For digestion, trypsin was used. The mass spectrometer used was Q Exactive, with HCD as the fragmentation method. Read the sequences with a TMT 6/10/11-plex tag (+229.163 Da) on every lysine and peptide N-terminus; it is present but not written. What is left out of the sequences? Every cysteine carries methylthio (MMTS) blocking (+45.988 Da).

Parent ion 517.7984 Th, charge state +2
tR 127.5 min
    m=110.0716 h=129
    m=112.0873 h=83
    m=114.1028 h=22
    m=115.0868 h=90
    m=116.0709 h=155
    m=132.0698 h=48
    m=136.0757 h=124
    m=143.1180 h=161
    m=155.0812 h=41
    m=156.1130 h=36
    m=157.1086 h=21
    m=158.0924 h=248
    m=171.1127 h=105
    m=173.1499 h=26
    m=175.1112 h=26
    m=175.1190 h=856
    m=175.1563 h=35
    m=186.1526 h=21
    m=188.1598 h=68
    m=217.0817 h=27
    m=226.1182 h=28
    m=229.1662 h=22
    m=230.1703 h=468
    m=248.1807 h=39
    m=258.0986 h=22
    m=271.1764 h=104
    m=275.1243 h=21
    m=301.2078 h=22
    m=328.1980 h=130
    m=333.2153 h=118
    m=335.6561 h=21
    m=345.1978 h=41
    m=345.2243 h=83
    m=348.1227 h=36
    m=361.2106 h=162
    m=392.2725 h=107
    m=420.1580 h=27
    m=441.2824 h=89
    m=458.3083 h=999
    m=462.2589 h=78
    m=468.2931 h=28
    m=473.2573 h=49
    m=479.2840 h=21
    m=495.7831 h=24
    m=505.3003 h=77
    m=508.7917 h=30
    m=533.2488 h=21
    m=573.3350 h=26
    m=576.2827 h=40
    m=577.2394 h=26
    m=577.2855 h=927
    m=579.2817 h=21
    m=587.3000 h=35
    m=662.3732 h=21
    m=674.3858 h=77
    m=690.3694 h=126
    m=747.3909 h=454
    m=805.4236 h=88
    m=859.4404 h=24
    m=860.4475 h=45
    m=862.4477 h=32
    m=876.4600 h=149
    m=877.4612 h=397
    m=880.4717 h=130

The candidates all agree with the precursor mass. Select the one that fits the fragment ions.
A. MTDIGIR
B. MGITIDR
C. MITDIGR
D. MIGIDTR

(A)

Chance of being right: 0.99
Ions assigned: y1+ (175.1190), y3+ (345.2243), y4+ (458.3083), y5+ (573.3350), y6+ (674.3858), b1+ (361.2106), b2+ (462.2589), b3+ (577.2855), b4+ (690.3694), b5+ (747.3909), y1-H2O+ (157.1086), y1-NH3+ (158.0924), y2-NH3+ (271.1764), y3-NH3+ (328.1980), y4-NH3+ (441.2824), a1+ (333.2153), a4+ (662.3732), precursor-H2O++ (508.7917), int IG-CO (143.1180), int IG (171.1127), int TD (217.0817), R-NH3 immonium (112.0873), cleaved tag (230.1703)